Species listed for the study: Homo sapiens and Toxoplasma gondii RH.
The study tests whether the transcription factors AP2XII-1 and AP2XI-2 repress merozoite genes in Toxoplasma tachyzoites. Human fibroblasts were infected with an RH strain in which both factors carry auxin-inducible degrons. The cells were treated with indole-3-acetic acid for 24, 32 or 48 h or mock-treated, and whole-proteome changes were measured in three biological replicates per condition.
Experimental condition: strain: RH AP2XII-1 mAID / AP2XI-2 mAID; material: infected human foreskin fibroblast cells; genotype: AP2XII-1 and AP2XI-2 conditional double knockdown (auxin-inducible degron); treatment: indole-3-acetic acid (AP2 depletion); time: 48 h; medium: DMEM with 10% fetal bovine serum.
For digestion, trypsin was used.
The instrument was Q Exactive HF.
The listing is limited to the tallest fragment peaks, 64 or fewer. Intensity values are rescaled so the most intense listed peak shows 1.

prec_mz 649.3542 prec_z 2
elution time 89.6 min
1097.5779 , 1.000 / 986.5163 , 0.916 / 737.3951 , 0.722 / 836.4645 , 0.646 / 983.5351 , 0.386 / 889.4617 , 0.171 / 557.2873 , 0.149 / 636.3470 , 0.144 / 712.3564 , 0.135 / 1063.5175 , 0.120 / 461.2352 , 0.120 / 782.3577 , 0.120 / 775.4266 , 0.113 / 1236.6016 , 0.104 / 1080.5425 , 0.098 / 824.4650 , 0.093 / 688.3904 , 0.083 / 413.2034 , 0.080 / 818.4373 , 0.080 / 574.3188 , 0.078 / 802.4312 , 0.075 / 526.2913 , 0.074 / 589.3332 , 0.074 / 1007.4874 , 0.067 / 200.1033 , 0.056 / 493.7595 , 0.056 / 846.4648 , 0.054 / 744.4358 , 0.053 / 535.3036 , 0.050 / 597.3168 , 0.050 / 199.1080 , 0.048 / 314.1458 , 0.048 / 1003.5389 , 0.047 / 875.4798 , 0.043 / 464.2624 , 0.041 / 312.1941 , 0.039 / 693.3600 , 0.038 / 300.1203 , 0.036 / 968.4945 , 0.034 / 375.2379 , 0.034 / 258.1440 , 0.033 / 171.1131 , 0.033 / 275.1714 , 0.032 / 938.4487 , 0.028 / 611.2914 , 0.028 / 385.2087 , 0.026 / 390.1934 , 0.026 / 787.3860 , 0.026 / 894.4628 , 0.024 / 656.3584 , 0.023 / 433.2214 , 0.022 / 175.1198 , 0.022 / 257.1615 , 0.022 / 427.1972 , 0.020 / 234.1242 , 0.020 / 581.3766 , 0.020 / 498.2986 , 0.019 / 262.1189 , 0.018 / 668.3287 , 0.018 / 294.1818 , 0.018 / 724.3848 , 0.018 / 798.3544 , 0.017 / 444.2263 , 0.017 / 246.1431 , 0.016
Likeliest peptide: TPLPSDLIADQK (0.99)
Mass error: +1.0 ppm
Matched intensity: 29%
Bonds covered: 8 of 11
Protein match: Putative activating signal cointegrator 1 complex subunit 3 family 1 ASCC3L1 (BN1205_063760, A0A125YK31)
Organism: Toxoplasma gondii
Observed mass: 1296.694 Da
Order not fixed by the main ion series: T1-P2, D6-L7, Q11-K12
Ion assignments: 171.1131 = a2 | 199.1080 = b2 | 257.1615 = y2-H2O | 258.1440 = y2-NH3 | 275.1714 = y2 | 294.1818 = b3-H2O | 300.1203 = internal-PSD | 312.1941 = b3 | 390.1934 = y3 | 413.2034 = internal-LPSD | 461.2352 = y4 | 493.7595 = y9^2 | 557.2873 = y5-NH3 | 574.3188 = y5 | 724.3848 = b7 | 802.4312 = y7 | 889.4617 = y8 | 968.4945 = y9-H2O | 986.5163 = y9
Likely interfering peptide: AQNFVTTAAFAR (2+), giving 175.1198 = y1 | 200.1033 = b2 | 314.1458 = b3 | 464.2624 = y4 | 636.3470 = y6 | 737.3951 = y7 | 836.4645 = y8 | 983.5351 = y9 | 1097.5779 = y10